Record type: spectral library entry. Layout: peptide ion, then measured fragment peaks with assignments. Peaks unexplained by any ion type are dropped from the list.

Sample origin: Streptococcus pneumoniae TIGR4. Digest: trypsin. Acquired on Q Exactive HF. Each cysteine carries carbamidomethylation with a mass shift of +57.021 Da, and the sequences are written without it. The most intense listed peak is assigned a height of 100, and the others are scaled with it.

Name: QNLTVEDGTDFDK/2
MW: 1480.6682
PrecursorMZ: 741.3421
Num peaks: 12
147.113 48 y1
225.099 96 b2-18
226.083 72 b2-17
243.109 94 b2
338.184 53 b3-18
339.168 52 b3-17
409.203 96 y3
440.221 52 b4-17
682.299 100 y6
797.332 67 y7
908.365 43 y8-18
926.370 96 y8
Conf.: secure, 99%